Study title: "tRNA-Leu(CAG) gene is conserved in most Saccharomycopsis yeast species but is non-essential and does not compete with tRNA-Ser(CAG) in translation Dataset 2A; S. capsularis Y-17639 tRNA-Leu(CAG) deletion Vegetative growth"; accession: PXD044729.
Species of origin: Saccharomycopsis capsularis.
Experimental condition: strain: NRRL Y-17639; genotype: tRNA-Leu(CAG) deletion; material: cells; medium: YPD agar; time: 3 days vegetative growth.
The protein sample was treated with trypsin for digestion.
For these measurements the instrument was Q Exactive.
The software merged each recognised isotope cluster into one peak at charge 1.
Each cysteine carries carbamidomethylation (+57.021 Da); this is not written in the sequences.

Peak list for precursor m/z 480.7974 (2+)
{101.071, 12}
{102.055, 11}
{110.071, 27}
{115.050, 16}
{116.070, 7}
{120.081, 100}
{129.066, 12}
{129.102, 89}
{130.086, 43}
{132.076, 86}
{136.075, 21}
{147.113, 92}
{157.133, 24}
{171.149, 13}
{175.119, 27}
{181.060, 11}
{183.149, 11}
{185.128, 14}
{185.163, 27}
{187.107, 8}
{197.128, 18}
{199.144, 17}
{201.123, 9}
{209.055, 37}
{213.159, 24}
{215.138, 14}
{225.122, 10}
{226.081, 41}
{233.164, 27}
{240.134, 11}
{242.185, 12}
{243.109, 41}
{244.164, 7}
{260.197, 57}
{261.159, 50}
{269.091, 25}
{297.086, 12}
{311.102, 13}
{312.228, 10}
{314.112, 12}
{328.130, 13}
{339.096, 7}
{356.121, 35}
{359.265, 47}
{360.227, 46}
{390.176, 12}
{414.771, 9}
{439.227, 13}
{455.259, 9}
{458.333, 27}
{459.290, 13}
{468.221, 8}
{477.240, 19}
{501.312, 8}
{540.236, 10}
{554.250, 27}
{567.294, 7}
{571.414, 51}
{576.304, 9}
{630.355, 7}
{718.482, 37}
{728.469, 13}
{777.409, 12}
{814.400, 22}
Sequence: NQFIVVIK
Certainty: firm
Mods: none
Precursor mass error: -0.2 ppm
Matched intensity: 46%
Bonds covered: 6 of 7
From protein: Carnitine O-acetyltransferase, mitochondrial (DASC09_040790, A0AAV5QPY3)
Neutral mass: 959.580 Da
Peaks accounted for:
{101.071, 12} = immonium Q
{102.055, 11} = ?
{110.071, 27} = ?
{115.050, 16} = ?
{116.070, 7} = ?
{120.081, 100} = immonium F
{129.066, 12} = ?
{129.102, 89} = y1-H2O
{130.086, 43} = y1-NH3
{132.076, 86} = ?
{136.075, 21} = ?
{147.113, 92} = y1
{157.133, 24} = ?
{171.149, 13} = ?
{175.119, 27} = ?
{181.060, 11} = ?
{183.149, 11} = ?
{185.128, 14} = ?
{185.163, 27} = ?
{187.107, 8} = ?
{197.128, 18} = ?
{199.144, 17} = ?
{201.123, 9} = ?
{209.055, 37} = ?
{213.159, 24} = ?
{215.138, 14} = ?
{225.122, 10} = ?
{226.081, 41} = b2-NH3
{233.164, 27} = ?
{240.134, 11} = ?
{242.185, 12} = y2-H2O
{243.109, 41} = b2
{244.164, 7} = ?
{260.197, 57} = y2
{261.159, 50} = ?
{269.091, 25} = ?
{297.086, 12} = ?
{311.102, 13} = ?
{312.228, 10} = internal IVV
{314.112, 12} = ?
{328.130, 13} = ?
{339.096, 7} = ?
{356.121, 35} = ?
{359.265, 47} = y3
{360.227, 46} = internal FIV
{390.176, 12} = b3
{414.771, 9} = ?
{439.227, 13} = ?
{455.259, 9} = ?
{458.333, 27} = y4
{459.290, 13} = ?
{468.221, 8} = ?
{477.240, 19} = ?
{501.312, 8} = ?
{540.236, 10} = ?
{554.250, 27} = ?
{567.294, 7} = ?
{571.414, 51} = y5
{576.304, 9} = ?
{630.355, 7} = ?
{718.482, 37} = y6
{728.469, 13} = ?
{777.409, 12} = ?
{814.400, 22} = ?